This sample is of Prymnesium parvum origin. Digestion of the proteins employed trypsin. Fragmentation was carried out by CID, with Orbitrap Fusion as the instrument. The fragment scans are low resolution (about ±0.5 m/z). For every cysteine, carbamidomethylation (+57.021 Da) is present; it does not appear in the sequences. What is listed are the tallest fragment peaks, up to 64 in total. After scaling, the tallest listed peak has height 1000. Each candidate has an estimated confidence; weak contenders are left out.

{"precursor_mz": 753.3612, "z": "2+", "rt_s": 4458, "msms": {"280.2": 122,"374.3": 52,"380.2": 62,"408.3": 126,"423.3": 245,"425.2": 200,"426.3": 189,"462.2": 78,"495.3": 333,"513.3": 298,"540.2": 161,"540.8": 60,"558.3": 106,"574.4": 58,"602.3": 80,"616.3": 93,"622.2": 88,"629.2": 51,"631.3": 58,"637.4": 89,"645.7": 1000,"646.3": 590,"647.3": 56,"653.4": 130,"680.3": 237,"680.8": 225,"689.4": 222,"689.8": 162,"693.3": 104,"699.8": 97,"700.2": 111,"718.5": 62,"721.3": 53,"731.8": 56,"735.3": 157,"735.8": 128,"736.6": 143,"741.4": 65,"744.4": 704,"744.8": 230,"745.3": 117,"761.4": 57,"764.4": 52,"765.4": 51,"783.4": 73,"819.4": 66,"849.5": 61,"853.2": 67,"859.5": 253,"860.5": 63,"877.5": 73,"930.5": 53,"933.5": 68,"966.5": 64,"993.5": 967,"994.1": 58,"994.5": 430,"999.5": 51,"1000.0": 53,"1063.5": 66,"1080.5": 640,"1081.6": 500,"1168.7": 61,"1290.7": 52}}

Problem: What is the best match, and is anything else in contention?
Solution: AGSPLSPNELDSYR (confidence 99%)

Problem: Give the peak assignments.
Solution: y11++ = 645.7; y8+ = 993.5; precursor-H2O++ = 744.4; y9+ = 1080.5; b6-H2O+ = 495.3; b6+ = 513.3; y12++ = 689.4; y3+ = 425.2; b5+ = 426.3; y4+ = 540.2; y5+ = 653.4; b5-H2O+ = 408.3; b10+ = 966.5; b12+ = 1168.7; y9++ = 540.8; y6-H2O+ = 764.4; y11+ = 1290.7

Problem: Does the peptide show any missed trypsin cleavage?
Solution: None present.

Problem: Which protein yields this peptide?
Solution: methylcrotonoyl-CoA carboxylase (AB1Y20_015338, A0AB34JWH3), residues 496 to 509.

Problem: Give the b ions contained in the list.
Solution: b5, b6, b10 and b12.